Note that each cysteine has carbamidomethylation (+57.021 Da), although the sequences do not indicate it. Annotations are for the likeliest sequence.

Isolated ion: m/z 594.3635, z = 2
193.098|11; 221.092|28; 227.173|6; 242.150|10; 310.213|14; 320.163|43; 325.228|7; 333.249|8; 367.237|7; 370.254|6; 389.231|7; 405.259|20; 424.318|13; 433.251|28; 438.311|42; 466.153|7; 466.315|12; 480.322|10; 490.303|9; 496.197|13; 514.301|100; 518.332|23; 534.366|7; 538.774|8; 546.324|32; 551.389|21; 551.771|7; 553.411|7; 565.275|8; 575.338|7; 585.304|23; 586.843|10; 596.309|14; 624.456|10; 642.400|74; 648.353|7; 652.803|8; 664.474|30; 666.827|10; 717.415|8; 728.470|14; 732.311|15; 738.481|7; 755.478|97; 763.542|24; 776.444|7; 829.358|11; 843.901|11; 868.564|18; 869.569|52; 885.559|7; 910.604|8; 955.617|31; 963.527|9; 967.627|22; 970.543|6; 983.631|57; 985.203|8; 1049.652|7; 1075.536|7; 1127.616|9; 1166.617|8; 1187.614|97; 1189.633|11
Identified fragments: y_4 514.301, y_5 642.400, y_6 755.478, y_7 868.564, y_8 967.627, b_2 221.092, b_3 320.163, b_4 433.251, b_5 546.324, b_9 983.631, a_2 193.098, a_5 518.332, int(II) 227.173, int(PLV) 310.213
Call: GYVIIKPLVW
Assignment confidence: secure
Chemical formula: C61H94N12O12
Error: +0.9 ppm
Intensity explained: 44%
Backbone bonds with an ion: 6 of 9
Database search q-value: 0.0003
From protein: Serum amyloid P-component (APCS, P02743)
Residues: 213-222
Precursor neutral mass: 1186.712 Da
Termini: one end was not made by the enzyme
Order not fixed by the main ion series: G1-Y2, P7-V9

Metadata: Species sampled: Homo sapiens. The proteins underwent trypsin digestion. Mass spectrometer: maXis.